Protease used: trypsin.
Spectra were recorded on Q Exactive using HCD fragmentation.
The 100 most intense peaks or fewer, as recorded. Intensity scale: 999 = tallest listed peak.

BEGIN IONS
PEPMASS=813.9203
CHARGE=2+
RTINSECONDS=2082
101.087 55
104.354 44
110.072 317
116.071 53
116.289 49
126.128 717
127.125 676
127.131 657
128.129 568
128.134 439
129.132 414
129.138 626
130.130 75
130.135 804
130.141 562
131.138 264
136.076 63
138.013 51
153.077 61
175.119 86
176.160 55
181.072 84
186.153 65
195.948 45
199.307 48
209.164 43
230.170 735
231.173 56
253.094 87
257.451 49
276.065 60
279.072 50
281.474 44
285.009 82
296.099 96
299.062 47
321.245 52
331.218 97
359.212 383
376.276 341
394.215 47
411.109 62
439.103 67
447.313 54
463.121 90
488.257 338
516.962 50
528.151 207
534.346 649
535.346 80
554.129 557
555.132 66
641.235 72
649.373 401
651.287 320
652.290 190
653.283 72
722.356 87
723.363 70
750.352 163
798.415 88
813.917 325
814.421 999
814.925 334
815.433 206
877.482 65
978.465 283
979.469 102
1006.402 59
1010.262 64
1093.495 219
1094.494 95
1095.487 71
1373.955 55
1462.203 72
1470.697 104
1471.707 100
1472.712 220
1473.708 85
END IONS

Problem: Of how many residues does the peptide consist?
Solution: A total of 10 residues.

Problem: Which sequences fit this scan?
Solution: (tmt)-EEM(diox)VLDDSAK(tmt)
Assignment confidence: very likely, 90%

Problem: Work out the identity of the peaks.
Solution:
126.13 → reporter ion
127.13 → reporter ion
127.13 → reporter ion
128.13 → reporter ion
128.13 → reporter ion
129.13 → reporter ion
129.14 → reporter ion
130.13 → reporter ion
130.14 → reporter ion
130.14 → reporter ion
131.14 → reporter ion
230.17 → cleaved tag
231.17 → cleaved tag iso1
331.22 → a1
359.21 → b1
376.28 → y1
447.31 → y2
488.26 → b2
534.35 → y3
535.35 → y3 iso1
649.37 → y4
651.29 → b3
652.29 → b3 iso1
722.36 → a4
723.36 → a4 iso1
750.35 → b4
813.92 → precursor²⁺
877.48 → y6
978.47 → b6
979.47 → b6 iso1
1093.50 → b7
1094.49 → b7 iso1

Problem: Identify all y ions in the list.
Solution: y1, y2, y3, y4 and y6.

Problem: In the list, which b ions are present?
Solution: b1, b2, b3, b4, b6 and b7.